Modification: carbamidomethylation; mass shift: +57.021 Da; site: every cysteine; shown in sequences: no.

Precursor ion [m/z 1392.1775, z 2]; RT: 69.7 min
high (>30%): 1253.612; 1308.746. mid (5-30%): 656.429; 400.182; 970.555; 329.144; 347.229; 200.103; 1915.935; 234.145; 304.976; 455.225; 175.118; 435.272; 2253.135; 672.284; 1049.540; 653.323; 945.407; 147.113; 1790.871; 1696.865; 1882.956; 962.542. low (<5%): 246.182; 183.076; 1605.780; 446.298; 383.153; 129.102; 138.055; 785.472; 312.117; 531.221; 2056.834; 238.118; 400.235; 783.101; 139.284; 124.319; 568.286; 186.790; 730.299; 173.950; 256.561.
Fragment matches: 147.113: y(1) +K | 234.145: y(2) +S | 347.229: y(3) +I | 446.298: y(4) +V | 656.429: y(6) +PL | 785.472: y(7) +E | 970.555: y(9) +GQ | 1308.746: y(12) +PLQ | 1882.956: y(17) | 2253.135: y(21) | 200.103: b(2) +AQ | 329.144: b(3) +E | 400.182: b(4) +A | 531.221: b(5) +M | 129.102: y(1)-H2O | 183.076: b(2)-NH3 | 312.117: b(3)-NH3 | 383.153: b(4)-NH3 | 653.323: int PLQGQE
Proposed sequence: AQEAMPATTGEDCLPLQGQEPLVISK (high, 99%)
Elemental formula: C118H195N31O42S2
Theoretical neutral mass: 2782.3517 Da
Explained intensity: 48%
Backbone bonds with an ion: 13 of 25
Taxon: Mus musculus
Order not shown by the fragments: A1-Q2, P6-T9, G10-L14, P15-Q17, G18-Q19, P21-L22

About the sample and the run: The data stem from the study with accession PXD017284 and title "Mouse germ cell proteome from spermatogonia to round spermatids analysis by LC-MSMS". Organism of origin: Mus musculus. Sample details: material: male germ cells; time: round spermatids; fraction: fraction 1. Digest: trypsin. Setup: Q Exactive HF, HCD.